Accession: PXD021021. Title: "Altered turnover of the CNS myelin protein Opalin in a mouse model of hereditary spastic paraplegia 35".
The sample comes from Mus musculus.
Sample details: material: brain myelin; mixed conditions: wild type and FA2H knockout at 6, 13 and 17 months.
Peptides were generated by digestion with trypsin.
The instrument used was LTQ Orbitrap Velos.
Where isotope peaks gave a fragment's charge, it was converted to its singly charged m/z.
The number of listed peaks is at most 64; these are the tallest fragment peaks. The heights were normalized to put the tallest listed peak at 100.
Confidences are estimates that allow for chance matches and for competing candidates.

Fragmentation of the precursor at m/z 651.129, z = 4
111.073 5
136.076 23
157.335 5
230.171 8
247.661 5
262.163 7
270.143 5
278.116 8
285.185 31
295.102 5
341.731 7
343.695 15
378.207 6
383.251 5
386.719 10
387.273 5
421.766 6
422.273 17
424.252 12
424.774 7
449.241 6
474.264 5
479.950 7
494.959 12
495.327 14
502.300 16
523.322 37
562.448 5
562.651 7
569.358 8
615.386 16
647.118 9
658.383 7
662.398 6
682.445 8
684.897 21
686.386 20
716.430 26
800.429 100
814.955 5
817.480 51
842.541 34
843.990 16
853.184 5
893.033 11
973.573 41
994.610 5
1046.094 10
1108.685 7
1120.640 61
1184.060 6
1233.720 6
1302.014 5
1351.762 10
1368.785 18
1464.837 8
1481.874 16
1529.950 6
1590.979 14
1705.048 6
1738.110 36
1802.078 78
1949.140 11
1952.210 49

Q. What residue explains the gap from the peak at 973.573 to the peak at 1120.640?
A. The spacing comes out at 147.067. That corresponds to phenylalanine (F), residue mass 147.068.

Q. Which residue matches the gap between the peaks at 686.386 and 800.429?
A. Subtraction gives 114.043, which matches the residue mass of asparagine (N) (114.043).

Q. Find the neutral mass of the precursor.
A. The neutral mass is 2600.487 Da, from (m/z − 1.00728) × 4.

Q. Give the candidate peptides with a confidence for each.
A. [TMT6plex]-HGVYNPNK[TMT6plex]IFGVTTLDIVR
Assignment confidence: near certain, 99%
Other possibilities: n/a

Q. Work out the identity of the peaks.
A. b5 at 800.429, y14 at 1802.078, y10 at 1120.640, y7 at 817.480, y9 at 973.573, b3 at 523.322, y6 at 716.430, Imm-Y at 136.076, b8(2+) at 684.897, b4 at 686.386, b8 at 1368.785, y4 at 502.300, b9 at 1481.874, y5 at 615.386, b4(2+) at 343.695, a3 at 495.327, y12 at 1590.979, b2 at 424.252, y14-NH3(2+) at 893.033, b8-NH3 at 1351.762, b9-NH3 at 1464.837, intact tag at 230.171, internal PNK[TMT6plex]I at 682.445, internal YN at 278.116, b11(3+) at 562.651, b3(2+) at 262.163, y13 at 1705.048, y11 at 1233.720, b6(2+) at 449.241, y3 at 387.273

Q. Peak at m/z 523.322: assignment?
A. For m/z 523.322, the assignment is b3: the first 3 residues (HGV), charge 1+.

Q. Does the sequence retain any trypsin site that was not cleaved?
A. Missed after K8; count 1.

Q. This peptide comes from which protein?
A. Malate dehydrogenase, mitochondrial (Mdh2, P08249), residues 158 to 176.

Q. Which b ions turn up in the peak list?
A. b2, b3, b4, b5, b6, b8, b9 and b11.